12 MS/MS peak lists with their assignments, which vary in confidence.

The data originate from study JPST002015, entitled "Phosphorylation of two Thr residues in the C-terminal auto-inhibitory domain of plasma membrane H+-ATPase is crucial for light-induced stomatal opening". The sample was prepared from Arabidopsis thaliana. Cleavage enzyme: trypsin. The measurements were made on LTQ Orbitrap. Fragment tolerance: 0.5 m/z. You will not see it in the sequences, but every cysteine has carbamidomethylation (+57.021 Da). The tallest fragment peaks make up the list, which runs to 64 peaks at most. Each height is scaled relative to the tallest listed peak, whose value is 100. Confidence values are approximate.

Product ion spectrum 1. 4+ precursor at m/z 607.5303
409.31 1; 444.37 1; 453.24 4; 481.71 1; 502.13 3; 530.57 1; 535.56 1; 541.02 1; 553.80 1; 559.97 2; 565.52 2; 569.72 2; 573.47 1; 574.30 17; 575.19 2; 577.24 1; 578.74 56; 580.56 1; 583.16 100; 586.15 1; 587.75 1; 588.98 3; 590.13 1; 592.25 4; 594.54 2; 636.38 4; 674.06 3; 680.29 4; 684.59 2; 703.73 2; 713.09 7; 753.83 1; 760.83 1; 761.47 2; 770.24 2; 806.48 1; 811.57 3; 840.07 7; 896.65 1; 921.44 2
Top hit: RYEQGS(ph)SDGGNKFDGLNLYVK [60%]; RYEQGSS(ph)DGGNKFDGLNLYVK [35%]
Same sequence; the site is what is uncertain.
Marked peaks for the first candidate: b(8)-98^2 at 453.24 | b(8)^2 at 502.13 | precursor-98^4 at 583.16 | y(5) at 636.38 | b(12)^2 at 680.29 | y(12)^2 at 684.59 | y(13)^2 at 713.09 | b(14)^2 at 811.57 | b(15)^2 at 840.07

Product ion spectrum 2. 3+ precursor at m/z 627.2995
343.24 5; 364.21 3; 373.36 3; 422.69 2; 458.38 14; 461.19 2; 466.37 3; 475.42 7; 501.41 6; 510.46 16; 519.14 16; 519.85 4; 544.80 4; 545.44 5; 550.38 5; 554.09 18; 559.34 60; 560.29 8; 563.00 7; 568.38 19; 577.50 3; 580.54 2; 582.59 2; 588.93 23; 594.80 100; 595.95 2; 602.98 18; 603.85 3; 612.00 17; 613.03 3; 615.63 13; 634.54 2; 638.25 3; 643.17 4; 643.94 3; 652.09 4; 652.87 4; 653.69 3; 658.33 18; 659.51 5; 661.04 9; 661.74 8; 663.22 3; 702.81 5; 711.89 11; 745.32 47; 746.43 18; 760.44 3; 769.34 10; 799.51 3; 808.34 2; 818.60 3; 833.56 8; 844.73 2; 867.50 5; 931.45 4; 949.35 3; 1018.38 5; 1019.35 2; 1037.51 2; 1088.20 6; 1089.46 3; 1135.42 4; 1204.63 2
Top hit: S(ph)PSSHPYLSVSVTDPVK [65%]; SPS(ph)SHPYLSVSVTDPVK [15%]; SPSS(ph)HPYLSVSVTDPVK [15%]
Same sequence; the site is what is uncertain.
Marked peaks for the first candidate: y(3) at 343.24 | y(8)^2 at 422.69 | y(4) at 458.38 | b(9)^2 or b(10)-98^2 at 519.14 | y(5) at 559.34 | y(5)+i at 560.29 | b(11)-98^2 at 563.00 | b(10)^2 at 568.38 | precursor-98^3 at 594.80 | b(11)-18^2 at 602.98 | b(11)^2 at 612.00 | y(6) at 658.33 | y(6)+i at 659.51 | b(13)^2 at 711.89 | y(7) at 745.32 | y(7)+i at 746.43 | b(14)^2 or b(15)-98^2 at 769.34 | b(16)-98^2 at 818.60 | b(16)^2 at 867.50 | b(8) at 949.35 | b(10)-98 at 1037.51 | b(10) at 1135.42

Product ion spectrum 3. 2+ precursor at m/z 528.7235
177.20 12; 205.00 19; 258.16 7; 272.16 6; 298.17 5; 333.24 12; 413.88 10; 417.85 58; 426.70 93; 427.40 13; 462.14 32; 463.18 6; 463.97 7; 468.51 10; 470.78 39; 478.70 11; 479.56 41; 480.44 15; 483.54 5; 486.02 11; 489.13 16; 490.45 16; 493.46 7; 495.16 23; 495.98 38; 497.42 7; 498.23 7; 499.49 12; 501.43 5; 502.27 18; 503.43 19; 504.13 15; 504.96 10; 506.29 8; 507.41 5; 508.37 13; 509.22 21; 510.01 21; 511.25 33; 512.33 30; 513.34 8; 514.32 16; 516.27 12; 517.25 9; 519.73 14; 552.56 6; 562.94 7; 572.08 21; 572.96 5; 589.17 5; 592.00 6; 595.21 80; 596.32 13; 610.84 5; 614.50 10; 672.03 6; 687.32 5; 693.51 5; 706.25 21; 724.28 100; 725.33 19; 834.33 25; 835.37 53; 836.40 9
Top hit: GFQEPSS(ph)PK [75%]; GFQEPS(ph)SPK [20%]
Same sequence; the site is what is uncertain.
Marked peaks for the first candidate: a(2) at 177.20 | b(2) at 205.00 | y(5)^2 at 298.17 | b(3) at 333.24 | y(7)^2 at 426.70 | b(4) at 462.14 | b(4)+i at 463.18 | precursor-98^2 at 479.56 | y(5)-98 at 497.42 | y(4) at 498.23 | precursor-18^2 at 519.73 | y(5) at 595.21 | y(5)+i at 596.32 | y(6)-18 at 706.25 | y(6) at 724.28 | y(6)+i at 725.33 | y(7)-18 at 834.33

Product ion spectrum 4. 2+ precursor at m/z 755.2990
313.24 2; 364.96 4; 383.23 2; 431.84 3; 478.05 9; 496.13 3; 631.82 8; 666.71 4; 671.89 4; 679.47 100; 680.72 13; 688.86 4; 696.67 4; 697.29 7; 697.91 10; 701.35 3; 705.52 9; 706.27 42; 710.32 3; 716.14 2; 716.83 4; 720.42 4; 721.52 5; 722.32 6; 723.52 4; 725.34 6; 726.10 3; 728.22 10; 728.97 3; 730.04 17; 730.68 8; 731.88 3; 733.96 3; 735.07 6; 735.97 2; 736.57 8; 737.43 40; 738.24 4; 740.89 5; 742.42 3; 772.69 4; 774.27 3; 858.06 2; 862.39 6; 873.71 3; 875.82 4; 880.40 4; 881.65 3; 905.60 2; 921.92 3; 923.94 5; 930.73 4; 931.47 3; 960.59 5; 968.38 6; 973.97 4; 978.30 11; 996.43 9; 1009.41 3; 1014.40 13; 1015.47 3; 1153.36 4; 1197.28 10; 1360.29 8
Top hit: TVGVGSGS(ph)SGVNDYM [65%]; TVGVGS(ph)GSSGVNDYM [20%]; TVGVGSGSS(ph)GVNDYM [10%]
Same sequence; the site is what is uncertain.
Marked peaks for the first candidate: y(6) at 697.91 | precursor-98^2 at 706.27 | b(11) at 968.38 | y(11) at 1153.36 | b(13) at 1197.28 | b(14) at 1360.29

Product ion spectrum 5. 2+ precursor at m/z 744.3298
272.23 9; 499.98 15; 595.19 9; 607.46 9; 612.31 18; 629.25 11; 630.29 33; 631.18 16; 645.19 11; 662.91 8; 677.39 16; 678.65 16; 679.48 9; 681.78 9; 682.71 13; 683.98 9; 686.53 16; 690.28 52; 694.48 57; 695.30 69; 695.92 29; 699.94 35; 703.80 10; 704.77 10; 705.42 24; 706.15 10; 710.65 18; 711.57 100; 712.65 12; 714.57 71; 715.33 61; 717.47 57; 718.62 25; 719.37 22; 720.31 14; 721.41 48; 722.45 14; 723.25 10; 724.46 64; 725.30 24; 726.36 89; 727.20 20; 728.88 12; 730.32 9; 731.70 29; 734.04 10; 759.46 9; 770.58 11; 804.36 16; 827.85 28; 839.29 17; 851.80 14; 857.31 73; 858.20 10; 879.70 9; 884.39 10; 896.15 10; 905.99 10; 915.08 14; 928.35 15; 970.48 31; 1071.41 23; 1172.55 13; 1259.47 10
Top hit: DLSTTLS(ph)PTSEEK [95%]
Molecular formula: C58H99N14O29P | Calculated mass: 1486.6440 Da | Cleavages seen: 6 of 12 | Residues the ladder does not order: D1-L2, P8-K13
Marked peaks: y(11)^2 at 630.29 | y(6) at 690.28 | precursor-98^2 at 695.30 | y(7)-98 at 759.46 | y(7)-18 at 839.29 | y(7) at 857.31 | y(7)+i at 858.20 | y(8) at 970.48 | y(9) at 1071.41 | y(10) at 1172.55 | y(11) at 1259.47

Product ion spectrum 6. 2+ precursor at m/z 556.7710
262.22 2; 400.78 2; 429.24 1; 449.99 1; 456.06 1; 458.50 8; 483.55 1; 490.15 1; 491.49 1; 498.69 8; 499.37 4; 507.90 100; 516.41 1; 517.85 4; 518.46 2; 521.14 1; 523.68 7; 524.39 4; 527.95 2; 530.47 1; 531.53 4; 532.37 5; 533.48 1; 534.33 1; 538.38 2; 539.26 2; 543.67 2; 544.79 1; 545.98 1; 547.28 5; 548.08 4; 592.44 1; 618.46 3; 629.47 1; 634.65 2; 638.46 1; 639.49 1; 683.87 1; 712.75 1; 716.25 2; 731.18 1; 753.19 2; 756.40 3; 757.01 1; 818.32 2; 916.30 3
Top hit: VPSLSSLS(ph)SR [70%]; VPSLSS(ph)LSSR [15%]; VPSLSSLSS(ph)R [10%]
Same sequence; the site is what is uncertain.
Marked peaks for the first candidate: y(2) at 262.22 | y(9)-98^2 or y(8)^2 at 458.50 | y(9)-18^2 or y(9)-17^2 at 498.69 | precursor-98^2 at 507.90 | y(4)-18 at 524.39 | y(6)-98 at 618.46 | y(6) at 716.25 | y(8) at 916.30

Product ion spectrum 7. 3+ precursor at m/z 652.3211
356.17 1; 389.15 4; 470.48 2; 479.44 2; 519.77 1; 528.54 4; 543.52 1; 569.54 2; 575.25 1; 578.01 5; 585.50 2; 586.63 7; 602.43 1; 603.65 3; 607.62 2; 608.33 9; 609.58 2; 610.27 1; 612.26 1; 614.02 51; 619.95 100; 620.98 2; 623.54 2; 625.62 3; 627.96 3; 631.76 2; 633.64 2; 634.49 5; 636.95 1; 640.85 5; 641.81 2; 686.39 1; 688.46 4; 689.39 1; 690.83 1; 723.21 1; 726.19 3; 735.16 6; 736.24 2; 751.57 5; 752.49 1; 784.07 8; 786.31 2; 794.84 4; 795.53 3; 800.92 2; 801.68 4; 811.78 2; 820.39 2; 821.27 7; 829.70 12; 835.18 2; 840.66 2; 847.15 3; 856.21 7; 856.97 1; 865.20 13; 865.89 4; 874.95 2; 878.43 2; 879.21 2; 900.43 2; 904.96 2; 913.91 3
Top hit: KAS(ph)SGSADRDVILADLEK [55%]; KASS(ph)GSADRDVILADLEK [35%]
Same sequence; the site is what is uncertain.
Protein match: Remorin (DBP, O80837) | Position in protein: 61-78
Marked peaks for the first candidate: y(3) at 389.15 | b(10)-98^2 at 479.44 | b(12)-98^2 at 585.50 | precursor-98^3 at 619.95 | b(12)^2 at 634.49 | y(6) at 688.46 | y(6)+i at 689.39 | b(15)-98^2 at 735.16 | y(14)^2 at 751.57 | b(15)^2 at 784.07 | y(15)^2 at 794.84 | y(16)-98^2 at 829.70 | b(17)-98^2 at 856.21 | y(17)-98^2 at 865.20 | y(17)^2 at 913.91

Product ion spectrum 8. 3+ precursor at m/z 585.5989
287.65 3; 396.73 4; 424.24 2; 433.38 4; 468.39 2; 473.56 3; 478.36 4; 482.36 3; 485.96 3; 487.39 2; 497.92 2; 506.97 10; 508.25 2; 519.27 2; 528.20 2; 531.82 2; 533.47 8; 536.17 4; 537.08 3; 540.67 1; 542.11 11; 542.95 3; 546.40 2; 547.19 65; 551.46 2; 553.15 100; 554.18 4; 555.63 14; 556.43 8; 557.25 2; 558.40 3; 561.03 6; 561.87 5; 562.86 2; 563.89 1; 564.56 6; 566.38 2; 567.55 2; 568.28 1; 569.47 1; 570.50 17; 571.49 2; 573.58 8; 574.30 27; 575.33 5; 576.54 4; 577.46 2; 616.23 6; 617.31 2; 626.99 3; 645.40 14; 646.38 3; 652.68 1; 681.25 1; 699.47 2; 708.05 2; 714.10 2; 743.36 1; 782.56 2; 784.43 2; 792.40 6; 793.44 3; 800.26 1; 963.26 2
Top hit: S(ph)PTHIPSYM(ox)APTASAK [80%]; SPT(ph)HIPSYM(ox)APTASAK [5%]
Same sequence; the site is what is uncertain.
Marked peaks for the first candidate: y(8)^2 at 396.73 | b(8)-98^2 at 433.38 | y(9)^2 at 478.36 | b(8)^2 at 482.36 | b(9)-98^2 at 506.97 | b(10)-98^2 at 542.11 | b(9)-18^2 or b(9)-17^2 at 547.19 | precursor-98^3 at 553.15 | b(9)^2 at 555.63 | y(11)^2 at 570.50 | y(6) at 574.30 | y(6)+i at 575.33 | b(5) at 616.23 | b(5)+i at 617.31 | y(12)^2 at 626.99 | y(7) at 645.40 | y(7)+i at 646.38 | y(8) at 792.40 | y(8)+i at 793.44

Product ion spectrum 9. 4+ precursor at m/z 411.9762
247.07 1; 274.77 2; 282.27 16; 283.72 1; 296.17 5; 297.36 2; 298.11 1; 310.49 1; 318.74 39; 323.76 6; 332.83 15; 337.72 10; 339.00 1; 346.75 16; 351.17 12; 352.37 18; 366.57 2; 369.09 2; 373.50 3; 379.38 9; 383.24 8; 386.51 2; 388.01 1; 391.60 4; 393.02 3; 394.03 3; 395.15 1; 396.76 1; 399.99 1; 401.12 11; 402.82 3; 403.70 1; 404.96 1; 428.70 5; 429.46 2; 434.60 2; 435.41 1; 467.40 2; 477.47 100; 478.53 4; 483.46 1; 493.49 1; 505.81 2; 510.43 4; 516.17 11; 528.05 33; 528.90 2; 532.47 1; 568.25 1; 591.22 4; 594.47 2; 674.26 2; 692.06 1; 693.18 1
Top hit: VKS(ph)PVTPVSERPIR [99%]
Molecular formula: C69H122N21O23P | Calculated mass: 1643.8760 Da | Cleavages seen: 4 of 13 | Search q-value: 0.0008 | Residues the ladder does not order: K2-V5, V8-R14
Marked peaks: b(5)^2 at 296.17 | y(8)^3 at 318.74 | y(9)^3 at 352.37 | y(6)^2 or y(10)-18^3 at 379.38 | y(7)^2 at 428.70 | y(8)^2 at 477.47 | y(13)^3 at 516.17 | y(9)^2 at 528.05 | b(5) at 591.22 | b(6)-18 at 674.26

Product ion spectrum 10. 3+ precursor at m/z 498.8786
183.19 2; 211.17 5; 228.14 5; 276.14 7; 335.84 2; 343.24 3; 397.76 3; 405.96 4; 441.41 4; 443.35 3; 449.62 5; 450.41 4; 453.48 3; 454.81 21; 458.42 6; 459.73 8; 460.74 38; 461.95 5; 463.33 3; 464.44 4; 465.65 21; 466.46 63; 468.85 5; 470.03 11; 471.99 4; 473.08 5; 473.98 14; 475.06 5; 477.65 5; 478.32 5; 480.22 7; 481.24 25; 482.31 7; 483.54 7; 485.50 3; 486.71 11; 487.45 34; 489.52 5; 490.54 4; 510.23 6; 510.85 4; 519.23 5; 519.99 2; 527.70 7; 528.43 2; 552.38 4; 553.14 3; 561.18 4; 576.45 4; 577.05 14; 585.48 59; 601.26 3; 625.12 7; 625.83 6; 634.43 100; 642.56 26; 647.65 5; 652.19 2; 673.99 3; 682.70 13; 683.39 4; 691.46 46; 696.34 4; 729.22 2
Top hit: LNDDENTHIS(ph)TR [65%]; LNDDENT(ph)HISTR [30%]
Same sequence; the site is what is uncertain.
Marked peaks for the first candidate: b(2) at 228.14 | y(2) at 276.14 | b(3) at 343.24 | y(7)^2 at 454.81 | precursor-98^3 at 466.46 | b(8)^2 or y(8)-98^2 at 470.03 | y(9)^2 at 577.05 | y(10)-98^2 at 585.48 | y(10)^2 at 634.43 | y(11)-98^2 at 642.56 | y(11)-18^2 or y(11)-17^2 at 682.70 | y(11)^2 at 691.46 | y(6)-98 at 696.34

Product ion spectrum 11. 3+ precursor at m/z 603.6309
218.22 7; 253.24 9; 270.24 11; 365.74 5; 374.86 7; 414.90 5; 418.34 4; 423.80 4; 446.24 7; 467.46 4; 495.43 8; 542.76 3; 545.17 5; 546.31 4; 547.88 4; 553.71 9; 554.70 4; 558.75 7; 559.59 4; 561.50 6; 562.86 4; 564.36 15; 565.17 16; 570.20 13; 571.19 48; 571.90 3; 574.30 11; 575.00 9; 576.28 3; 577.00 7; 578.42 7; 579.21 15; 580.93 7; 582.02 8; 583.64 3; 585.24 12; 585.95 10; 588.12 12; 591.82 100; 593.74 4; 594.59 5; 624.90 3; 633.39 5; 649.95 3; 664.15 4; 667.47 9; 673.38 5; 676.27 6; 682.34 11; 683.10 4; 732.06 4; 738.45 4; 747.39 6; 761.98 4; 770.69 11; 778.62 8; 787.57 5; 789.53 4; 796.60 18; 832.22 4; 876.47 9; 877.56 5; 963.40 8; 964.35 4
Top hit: LRPKS(ph)PSSSLDDVEAK [80%]; LRPKSPS(ph)SSLDDVEAK [15%]
Same sequence; the site is what is uncertain.
Marked peaks for the first candidate: y(2) at 218.22 | b(2)-17 at 253.24 | b(2) at 270.24 | b(7)-98^2 at 374.86 | b(8)-98^2 at 418.34 | y(4) at 446.24 | b(4) at 495.43 | b(5)-98 at 564.36 | precursor-98^3 at 571.19 | y(11)^2 at 574.30 | b(11)^2 at 624.90 | b(12)-98^2 at 633.39 | y(6) at 676.27 | b(12)^2 at 682.34 | b(13)^2 at 732.06 | b(14)-98^2 at 747.39 | y(14)^2 at 770.69 | y(7) at 789.53 | b(14)^2 at 796.60 | y(8) at 876.47 | y(8)+i at 877.56 | y(9) at 963.40 | y(9)+i at 964.35

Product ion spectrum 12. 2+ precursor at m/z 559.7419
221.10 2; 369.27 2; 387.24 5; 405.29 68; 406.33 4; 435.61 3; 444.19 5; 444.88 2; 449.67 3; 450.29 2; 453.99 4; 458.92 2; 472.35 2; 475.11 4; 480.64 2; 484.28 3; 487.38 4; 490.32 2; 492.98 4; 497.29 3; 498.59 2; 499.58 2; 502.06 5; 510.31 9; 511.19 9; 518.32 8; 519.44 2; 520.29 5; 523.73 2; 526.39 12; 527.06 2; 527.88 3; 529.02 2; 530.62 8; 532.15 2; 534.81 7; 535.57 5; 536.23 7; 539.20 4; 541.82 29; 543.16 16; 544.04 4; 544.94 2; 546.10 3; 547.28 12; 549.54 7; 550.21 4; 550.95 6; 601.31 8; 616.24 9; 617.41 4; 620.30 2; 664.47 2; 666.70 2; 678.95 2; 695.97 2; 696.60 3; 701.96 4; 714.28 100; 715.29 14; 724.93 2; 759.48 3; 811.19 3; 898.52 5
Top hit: S(ph)GTKFLPSSD [65%]; SGT(ph)KFLPSSD [35%]
Same sequence; the site is what is uncertain.
Marked peaks for the first candidate: y(2) at 221.10 | y(4)-18 at 387.24 | y(4) at 405.29 | y(4)+i at 406.33 | precursor-98^2 at 511.19 | y(5) at 518.32 | y(5)+i at 519.44 | b(5) at 601.31 | b(6) at 714.28 | b(6)+i at 715.29 | b(8) at 898.52